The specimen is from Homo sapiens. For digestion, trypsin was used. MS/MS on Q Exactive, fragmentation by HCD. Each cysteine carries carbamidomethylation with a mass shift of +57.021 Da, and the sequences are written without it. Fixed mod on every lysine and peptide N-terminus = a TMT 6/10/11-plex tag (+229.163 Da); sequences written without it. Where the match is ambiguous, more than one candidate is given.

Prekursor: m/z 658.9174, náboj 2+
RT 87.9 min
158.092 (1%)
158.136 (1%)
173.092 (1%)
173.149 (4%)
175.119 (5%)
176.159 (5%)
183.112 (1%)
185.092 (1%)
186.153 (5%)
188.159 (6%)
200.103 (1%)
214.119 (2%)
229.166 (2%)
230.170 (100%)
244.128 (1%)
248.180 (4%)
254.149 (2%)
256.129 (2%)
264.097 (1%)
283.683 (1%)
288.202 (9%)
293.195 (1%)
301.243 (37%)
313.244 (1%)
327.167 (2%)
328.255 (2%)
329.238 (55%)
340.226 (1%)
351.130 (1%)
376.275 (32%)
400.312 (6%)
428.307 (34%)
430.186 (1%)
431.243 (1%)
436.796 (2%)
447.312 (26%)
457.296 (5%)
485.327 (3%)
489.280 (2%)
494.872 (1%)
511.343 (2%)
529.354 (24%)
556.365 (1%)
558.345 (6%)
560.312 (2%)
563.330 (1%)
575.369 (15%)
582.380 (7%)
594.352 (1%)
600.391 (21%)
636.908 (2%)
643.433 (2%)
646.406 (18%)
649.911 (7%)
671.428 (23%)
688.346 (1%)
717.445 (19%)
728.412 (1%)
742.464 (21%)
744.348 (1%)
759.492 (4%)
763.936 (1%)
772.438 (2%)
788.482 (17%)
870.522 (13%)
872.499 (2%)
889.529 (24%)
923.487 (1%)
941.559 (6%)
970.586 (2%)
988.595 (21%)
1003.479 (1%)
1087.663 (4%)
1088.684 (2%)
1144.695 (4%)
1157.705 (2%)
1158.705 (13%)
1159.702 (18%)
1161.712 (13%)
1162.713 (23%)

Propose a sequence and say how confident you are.
- VVTAAAQAK - 99%

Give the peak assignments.
376.275 y(1) +K, 447.312 y(2) +A, 575.369 y(3) +Q, 646.406 y(4) +A, 717.445 y(5) +A, 788.482 y(6) +A, 889.529 y(7) +T, 988.595 y(8) +V, 329.238 b(1) +V, 428.307 b(2) +V, 529.354 b(3) +T, 600.391 b(4) +A, 671.428 b(5) +A, 742.464 b(6) +A, 870.522 b(7) +Q, 941.559 b(8) +A, 558.345 y(3)-NH3, 872.499 y(7)-NH3, 970.586 y(8)-H2O, 511.343 b(3)-H2O, 582.380 b(4)-H2O, 301.243 a(1), 400.312 a(2), 643.433 a(5), 649.911 precursor-H2O++, 173.092 internal-TA, 200.103 internal-AQ, 214.119 internal-AAA, 244.128 internal-TAA, 230.170 whole tag